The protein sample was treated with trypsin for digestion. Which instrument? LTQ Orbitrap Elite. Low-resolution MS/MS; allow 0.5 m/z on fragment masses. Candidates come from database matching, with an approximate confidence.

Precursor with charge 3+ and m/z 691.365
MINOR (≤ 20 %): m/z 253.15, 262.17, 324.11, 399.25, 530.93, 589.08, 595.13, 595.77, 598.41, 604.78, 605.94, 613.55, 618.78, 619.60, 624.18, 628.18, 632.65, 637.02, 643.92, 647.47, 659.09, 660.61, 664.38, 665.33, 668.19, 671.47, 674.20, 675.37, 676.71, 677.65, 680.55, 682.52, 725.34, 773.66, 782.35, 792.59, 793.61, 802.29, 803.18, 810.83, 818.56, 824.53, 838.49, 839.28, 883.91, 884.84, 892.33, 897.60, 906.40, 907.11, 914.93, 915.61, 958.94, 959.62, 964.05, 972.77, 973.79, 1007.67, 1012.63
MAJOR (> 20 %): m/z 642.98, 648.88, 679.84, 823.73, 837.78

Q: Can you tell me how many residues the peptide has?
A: 19 residues long.

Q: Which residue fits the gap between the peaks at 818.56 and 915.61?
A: For a gap of 97.05, the match is proline (P), with residue mass 97.05.

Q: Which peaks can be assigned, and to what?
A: 642.98 [b18^3] | 837.78 [b16^2] | 906.40 [b7] | 802.29 [b15^2] | 632.65 [y13^2] | 530.93 [b9^2] | 262.17 [y2] | 915.61 [y9] | 818.56 [y8] | 1012.63 [y10] | 399.25 [y3]

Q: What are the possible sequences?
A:
1. RGIYRYPPGPPPPPGAHDK [0.99]

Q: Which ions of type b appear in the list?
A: b7, b9, b15, b16 and b18.

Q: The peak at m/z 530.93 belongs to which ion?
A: m/z 530.93 = b9^2; the first 9 residues (RGIYRYPPG), charge 2+.